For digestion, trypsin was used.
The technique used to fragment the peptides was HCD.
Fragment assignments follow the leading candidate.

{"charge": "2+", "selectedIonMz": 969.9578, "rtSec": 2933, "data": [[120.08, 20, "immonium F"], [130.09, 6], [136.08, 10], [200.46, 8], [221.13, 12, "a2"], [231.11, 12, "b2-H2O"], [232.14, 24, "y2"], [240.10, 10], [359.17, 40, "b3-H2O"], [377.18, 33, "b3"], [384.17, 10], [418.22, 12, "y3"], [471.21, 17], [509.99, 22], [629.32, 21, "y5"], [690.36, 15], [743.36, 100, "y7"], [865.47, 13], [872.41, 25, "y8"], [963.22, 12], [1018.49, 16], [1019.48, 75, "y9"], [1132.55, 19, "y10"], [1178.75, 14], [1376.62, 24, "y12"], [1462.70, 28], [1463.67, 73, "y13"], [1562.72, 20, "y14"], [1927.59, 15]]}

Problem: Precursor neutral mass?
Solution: It comes to 1937.901 Da, via (m/z − 1.00728) × 2.

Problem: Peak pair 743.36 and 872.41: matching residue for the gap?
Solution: The observed gap, 129.05, agrees with the residue mass of glutamine (Q) with deamidation, 129.04.

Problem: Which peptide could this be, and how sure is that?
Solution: FTQVSDELFQ[Deamidated]GGPNWGR - confident, 99%

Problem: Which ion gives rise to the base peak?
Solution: You are looking at y7 at m/z 743.36, which corresponds to the last 7 residues (GGPNWGR), charge 1+.

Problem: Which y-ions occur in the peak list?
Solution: y2, y3, y5, y7, y8, y9, y10, y12, y13 and y14.

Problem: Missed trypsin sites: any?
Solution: Missed sites: 0.